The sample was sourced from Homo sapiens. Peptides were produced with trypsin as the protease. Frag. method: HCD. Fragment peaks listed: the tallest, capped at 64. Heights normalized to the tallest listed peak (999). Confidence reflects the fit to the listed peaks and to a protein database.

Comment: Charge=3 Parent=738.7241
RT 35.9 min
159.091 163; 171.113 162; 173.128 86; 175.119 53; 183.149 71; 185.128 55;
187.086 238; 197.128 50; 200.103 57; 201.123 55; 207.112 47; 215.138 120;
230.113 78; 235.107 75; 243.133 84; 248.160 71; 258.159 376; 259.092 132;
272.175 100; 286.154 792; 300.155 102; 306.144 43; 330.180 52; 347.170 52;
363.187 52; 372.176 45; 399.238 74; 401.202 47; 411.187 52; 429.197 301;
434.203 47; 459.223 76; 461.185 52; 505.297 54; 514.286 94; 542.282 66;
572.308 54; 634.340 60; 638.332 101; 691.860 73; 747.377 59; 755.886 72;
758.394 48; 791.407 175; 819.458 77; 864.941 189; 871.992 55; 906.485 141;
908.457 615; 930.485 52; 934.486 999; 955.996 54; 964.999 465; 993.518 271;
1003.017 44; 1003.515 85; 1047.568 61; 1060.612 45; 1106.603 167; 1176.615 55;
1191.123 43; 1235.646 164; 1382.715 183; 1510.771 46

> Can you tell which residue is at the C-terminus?
K = lysine.

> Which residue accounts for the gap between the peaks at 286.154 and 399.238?
Gap: 113.084 | Match: leucine or isoleucine (L/I) | Residue mass: 113.084

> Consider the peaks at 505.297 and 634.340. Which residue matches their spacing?
The step is 129.043; glutamate (E) has residue mass 129.043 and matches it.

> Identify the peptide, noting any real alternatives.
- VWISFAQFELSSGKEGSLTK (confidence 99%)

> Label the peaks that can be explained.
159.091 is Imm-W, 173.128 is int IS-CO, 197.128 is int LT-H2O, 200.103 is int AQ, 201.123 is int IS, 207.112 is int SF-CO, 215.138 is int LT, 235.107 is int SF, 243.133 is int EL, 248.160 is y2, 258.159 is a2, 286.154 is b2, 306.144 is int SFA, 347.170 is int FAQ, 399.238 is b3, 434.203 is int SFAQ, 505.297 is y5, 634.340 is y6, 691.860 is y13++, 747.377 is y14-NH3++, 755.886 is y14++, 791.407 is y15++, 819.458 is y8, 864.941 is y16++, 906.485 is y9, 908.457 is y17++, 955.996 is y18-H2O++, 964.999 is y18++, 993.518 is y10, 1106.603 is y11, 1235.646 is y12, 1382.715 is y13, 1510.771 is y14

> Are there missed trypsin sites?
1 skipped, after K14.

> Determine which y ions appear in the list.
y2, y5, y6, y8, y9, y10, y11, y12, y13, y14, y15, y16, y17 and y18.

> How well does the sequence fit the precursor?
Error in ppm: +6.2 (calculated m/z 738.7196).

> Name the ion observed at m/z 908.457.
m/z 908.457 is due to y17++, that is, the last 17 residues (SFAQFELSSGKEGSLTK), charge 2+.